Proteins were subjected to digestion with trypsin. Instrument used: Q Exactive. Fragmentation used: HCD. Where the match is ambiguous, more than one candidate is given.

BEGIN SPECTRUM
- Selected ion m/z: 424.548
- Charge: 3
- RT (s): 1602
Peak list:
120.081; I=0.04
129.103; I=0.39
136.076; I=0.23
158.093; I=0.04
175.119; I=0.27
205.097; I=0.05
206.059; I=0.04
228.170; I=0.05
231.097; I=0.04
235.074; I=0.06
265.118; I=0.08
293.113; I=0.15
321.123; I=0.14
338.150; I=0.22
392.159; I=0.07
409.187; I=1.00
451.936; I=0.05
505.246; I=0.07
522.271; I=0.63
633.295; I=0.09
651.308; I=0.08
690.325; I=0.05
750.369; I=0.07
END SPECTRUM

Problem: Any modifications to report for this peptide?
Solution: Yes; dioxidation on M9.

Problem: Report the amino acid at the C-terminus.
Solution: Residue: arginine (R).

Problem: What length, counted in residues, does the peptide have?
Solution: It contains 10 residues.

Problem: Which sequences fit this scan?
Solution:
- VKYETELAM[Dioxidation]R (85%)
- another sequence or form (15%)

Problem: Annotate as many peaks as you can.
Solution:
136.076  imm(Y)
158.093  y1-NH3
175.119  y1
205.097  y3²⁺
228.170  b2
231.097  internal ET
235.074  internal AM[Dioxidation]
265.118  internal YE-CO
293.113  internal YE
321.123  y2-NH3
338.150  y2
392.159  y3-NH3
409.187  y3
505.246  y4-NH3
522.271  y4
651.308  y5
750.369  b6